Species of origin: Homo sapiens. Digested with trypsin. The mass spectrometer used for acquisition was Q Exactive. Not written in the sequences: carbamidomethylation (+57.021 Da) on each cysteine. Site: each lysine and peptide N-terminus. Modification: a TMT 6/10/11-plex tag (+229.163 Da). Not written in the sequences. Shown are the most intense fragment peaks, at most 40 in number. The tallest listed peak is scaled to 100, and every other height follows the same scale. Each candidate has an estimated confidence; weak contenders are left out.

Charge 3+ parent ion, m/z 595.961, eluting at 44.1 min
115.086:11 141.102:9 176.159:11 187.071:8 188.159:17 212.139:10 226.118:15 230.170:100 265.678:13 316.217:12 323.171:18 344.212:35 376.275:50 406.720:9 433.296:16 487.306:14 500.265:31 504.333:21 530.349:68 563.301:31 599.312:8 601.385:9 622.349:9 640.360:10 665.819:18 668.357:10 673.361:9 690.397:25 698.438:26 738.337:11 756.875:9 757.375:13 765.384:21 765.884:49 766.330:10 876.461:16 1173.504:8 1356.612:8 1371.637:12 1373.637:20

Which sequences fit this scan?
NWS(+79.97)GRGEGEQK, probability 0.99

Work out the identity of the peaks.
  230.17 cleaved tag
  316.22 a1
  344.21 b1
  376.28 y1
  406.72 b5-H3PO4++
  487.31 y2-NH3
  504.33 y2
  563.30 precursor-H3PO4+++
  599.31 b3-H3PO4
  690.40 y4
  876.46 y6

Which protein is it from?
Telomerase-binding protein EST1A (SMG6, Q86US8), residues 330 to 340.

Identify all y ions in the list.
y1, y2, y4 and y6.

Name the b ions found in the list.
b1.